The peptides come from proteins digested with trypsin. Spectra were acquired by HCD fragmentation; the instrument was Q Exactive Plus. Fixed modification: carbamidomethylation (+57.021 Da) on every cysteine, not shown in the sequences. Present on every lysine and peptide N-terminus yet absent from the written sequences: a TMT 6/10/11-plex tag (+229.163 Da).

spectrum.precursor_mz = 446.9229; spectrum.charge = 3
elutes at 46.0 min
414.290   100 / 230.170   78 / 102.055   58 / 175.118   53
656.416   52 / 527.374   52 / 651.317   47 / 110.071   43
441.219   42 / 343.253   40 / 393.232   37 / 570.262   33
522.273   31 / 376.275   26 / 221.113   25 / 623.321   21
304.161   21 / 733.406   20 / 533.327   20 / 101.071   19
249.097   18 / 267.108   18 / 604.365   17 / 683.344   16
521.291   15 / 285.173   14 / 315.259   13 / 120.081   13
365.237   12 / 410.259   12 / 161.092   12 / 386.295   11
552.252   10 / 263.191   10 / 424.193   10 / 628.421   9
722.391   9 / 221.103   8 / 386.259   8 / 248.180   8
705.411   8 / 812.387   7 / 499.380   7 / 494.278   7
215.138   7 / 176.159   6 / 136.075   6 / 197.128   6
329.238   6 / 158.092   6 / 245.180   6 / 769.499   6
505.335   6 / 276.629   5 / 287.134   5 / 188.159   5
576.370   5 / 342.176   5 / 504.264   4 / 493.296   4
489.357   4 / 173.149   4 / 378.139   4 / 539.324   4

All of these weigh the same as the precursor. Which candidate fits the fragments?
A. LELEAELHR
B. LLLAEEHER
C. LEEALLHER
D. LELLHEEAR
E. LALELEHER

E
Matched b and y ions: 2 for A, 7 for B, 5 for C, 2 for D and 13 for E.

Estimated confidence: almost certain, 99%
Peak annotations:
b_2: 414.290
tag ion: 230.170
imm E: 102.055
y_1: 175.118
b_4: 656.416
b_3: 527.374
imm H: 110.071
y_3: 441.219
b_1: 343.253
y_4: 570.262
y_3(2+): 221.113
y_2: 304.161
internal EH-18: 249.097
internal EH: 267.108
y_5: 683.344
a_1: 315.259
a_2: 386.295
y_4-18: 552.252
y_3-17: 424.193
a_4: 628.421
y_6: 812.387
a_3: 499.380
y_1-17: 158.092
b_5: 769.499
y_4-18(2+): 276.629
y_2-17: 287.134
y_5(2+): 342.176